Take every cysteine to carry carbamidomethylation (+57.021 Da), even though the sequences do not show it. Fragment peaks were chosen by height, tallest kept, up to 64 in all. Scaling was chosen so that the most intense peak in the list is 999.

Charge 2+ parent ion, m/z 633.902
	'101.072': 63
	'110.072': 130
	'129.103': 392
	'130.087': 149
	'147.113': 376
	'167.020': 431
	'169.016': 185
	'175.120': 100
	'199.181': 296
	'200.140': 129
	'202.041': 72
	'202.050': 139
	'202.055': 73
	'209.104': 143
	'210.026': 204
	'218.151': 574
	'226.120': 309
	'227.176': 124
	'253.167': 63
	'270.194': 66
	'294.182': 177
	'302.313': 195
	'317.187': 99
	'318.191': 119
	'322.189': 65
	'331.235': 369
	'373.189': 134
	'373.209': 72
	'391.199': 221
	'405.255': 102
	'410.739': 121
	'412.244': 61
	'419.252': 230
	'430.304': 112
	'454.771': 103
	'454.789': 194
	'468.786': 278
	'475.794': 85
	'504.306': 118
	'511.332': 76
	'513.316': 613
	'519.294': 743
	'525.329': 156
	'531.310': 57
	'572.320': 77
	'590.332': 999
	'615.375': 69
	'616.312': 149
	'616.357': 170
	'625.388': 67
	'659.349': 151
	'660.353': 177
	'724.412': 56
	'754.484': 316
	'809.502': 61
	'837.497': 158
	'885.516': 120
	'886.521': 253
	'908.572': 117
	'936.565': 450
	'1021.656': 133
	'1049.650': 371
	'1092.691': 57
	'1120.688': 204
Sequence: LRKDPNIVIAK
Est. probability: 99%
Could also be: none close
Share of listed intensity explained: 44%; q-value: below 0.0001; Protein: Protein disulfide-isomerase A3 (PDIA3, P38657); Species: Bos taurus
Peak assignments: 513.316 = b4+, 218.151 = y2+, 936.565 = b8+, 129.103 = y1-H2O+, 147.113 = y1+, 1049.650 = b9+, 331.235 = y3+, 754.484 = y7+, 468.786 = b8++, 419.252 = b7++, 1120.688 = b10+, 837.497 = b7+, 525.329 = b9++, 130.087 = y1-NH3+, 1021.656 = a9+, 200.140 = y2-H2O+, 410.739 = b7-NH3++, 908.572 = a8+, 430.304 = y4+, 625.388 = parent-NH3++, 270.194 = b2+, 253.167 = b2-NH3+, 809.502 = a7+, 1092.691 = a10+, 724.412 = b6+

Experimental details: The biological material was derived from Bos taurus. Recorded for this sample: material: in vitro matured oocytes (pool of 200). The peptides result from digestion with trypsin. Instrument | Q Exactive.